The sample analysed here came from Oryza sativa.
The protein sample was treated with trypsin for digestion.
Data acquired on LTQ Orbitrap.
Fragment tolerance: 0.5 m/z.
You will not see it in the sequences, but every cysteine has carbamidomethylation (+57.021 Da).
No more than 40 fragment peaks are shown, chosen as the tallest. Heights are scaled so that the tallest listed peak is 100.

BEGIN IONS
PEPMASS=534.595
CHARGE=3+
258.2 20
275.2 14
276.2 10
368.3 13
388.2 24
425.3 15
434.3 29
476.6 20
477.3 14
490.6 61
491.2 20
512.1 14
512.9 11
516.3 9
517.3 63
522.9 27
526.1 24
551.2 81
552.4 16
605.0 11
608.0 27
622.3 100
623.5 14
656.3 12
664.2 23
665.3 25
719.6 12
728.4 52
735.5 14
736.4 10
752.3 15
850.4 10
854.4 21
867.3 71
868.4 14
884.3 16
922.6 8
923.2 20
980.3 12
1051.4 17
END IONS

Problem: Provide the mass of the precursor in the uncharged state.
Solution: 1600.763 Da, obtained as 3 × (m/z − 1.00728).

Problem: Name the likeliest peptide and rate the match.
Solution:
* KEYDESDLAYLQK: 0.99

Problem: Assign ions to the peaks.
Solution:
| m/z | ion |
|---|---|
| 258.2 | b2 |
| 275.2 | y2 |
| 388.2 | y3 |
| 425.3 | b7-H2O^2+ |
| 434.3 | b7^2+ |
| 490.6 | b8^2+ |
| 517.3 | b9-H2O^2+ |
| 526.1 | b9^2+ |
| 551.2 | y4 |
| 552.4 | y4 isotope |
| 608.0 | b10^2+ |
| 622.3 | y5 |
| 623.5 | y5 isotope |
| 665.3 | b5 |
| 728.4 | b12^2+ |
| 735.5 | y6 |
| 752.3 | b6 |
| 850.4 | y7 |
| 867.3 | b7 |
| 868.4 | b7 isotope |
| 980.3 | b8 |
| 1051.4 | b9 |

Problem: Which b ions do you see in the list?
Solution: b2, b5, b6, b7, b8, b9, b10 and b12.

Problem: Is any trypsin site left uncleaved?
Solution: Count: 1. Location: after K1.

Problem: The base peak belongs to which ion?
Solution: Peak m/z 622.3 -> y5: the last 5 residues (AYLQK), charge 1+.